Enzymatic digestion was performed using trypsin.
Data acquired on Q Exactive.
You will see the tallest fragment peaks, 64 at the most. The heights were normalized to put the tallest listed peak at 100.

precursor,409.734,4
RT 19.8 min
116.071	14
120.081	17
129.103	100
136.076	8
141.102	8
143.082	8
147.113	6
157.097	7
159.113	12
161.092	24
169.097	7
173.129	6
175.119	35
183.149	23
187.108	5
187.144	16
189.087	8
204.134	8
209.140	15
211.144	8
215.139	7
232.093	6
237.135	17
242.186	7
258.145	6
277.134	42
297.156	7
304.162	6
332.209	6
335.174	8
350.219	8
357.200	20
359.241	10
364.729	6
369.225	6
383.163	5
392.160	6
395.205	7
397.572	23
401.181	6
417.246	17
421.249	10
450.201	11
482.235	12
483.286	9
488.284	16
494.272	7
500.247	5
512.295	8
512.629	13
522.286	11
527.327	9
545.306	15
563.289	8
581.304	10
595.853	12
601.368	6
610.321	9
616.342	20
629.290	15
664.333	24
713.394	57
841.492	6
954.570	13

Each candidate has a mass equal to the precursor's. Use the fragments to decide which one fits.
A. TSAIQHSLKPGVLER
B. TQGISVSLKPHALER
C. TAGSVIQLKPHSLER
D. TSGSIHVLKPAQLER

D
Matching b and y ions: 6 for A, 5 for B, 4 for C and 16 for D.

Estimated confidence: firm, 99%
Marked peaks:
175.119: y1 +R
304.162: y2 +E
417.246: y3 +L
545.306: y4 +Q
616.342: y5 +A
713.394: y6 +P
357.200: y6++
841.492: y7 +K
421.249: y7++
954.570: y8 +L
527.327: y9++ +V
595.853: y10++ +H
397.572: y10+++
483.286: y13+++ +GSI
512.295: y14+++ +S
189.087: b2 +TS
161.092: a2
232.093: int(SGS)
258.145: int(GSI)
297.156: int(PAQ)
350.219: int(IHV)
395.205: int(GSIH)
512.629: y14+++ 13C